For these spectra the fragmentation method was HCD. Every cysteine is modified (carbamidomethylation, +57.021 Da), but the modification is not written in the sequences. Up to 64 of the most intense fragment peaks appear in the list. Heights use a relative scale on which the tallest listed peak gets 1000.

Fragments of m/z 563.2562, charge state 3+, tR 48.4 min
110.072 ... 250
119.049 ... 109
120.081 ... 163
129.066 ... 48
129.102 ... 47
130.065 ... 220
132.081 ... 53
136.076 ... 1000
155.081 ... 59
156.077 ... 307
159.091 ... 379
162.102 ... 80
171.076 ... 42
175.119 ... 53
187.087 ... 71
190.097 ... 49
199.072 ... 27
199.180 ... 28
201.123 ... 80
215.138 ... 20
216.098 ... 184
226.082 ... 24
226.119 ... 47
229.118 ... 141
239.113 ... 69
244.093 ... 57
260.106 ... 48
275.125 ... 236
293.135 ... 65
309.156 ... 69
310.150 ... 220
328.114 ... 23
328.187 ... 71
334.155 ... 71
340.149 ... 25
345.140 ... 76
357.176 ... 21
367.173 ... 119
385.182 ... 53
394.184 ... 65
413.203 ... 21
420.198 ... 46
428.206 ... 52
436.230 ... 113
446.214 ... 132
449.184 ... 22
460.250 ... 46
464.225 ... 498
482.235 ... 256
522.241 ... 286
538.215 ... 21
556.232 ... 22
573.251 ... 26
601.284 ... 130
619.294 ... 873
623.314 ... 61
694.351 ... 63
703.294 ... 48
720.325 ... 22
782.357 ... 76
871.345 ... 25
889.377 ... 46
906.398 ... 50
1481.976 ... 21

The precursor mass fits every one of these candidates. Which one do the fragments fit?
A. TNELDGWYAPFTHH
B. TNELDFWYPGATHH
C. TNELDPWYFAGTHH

Pick B, TNELDFWYPGATHH.

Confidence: high
Labelled peaks: 110.072 = Imm-H, 120.081 = Imm-F, 129.066 = GA internal, 136.076 = Imm-Y, 155.081 = PG internal, 156.077 = y1, 159.091 = Imm-W, 199.072 = b2-NH3, 201.123 = LD-CO internal, 216.098 = b2, 226.082 = NE-H2O internal, 226.119 = PGA internal, 229.118 = LD internal, 239.113 = TH internal, 244.093 = NE internal, 275.125 = y2-H2O, 293.135 = y2, 310.150 = y6++, 328.114 = b3-NH3, 334.155 = FW internal, 345.140 = b3, 357.176 = NEL internal, 367.173 = GATH internal, 394.184 = y3, 449.184 = DFW internal, 464.225 = PGATH internal, 522.241 = y5, 573.251 = b5, 601.284 = y6-H2O, 619.294 = y6, 703.294 = b6-NH3, 720.325 = b6, 782.357 = y7, 889.377 = b7-NH3, 906.398 = b7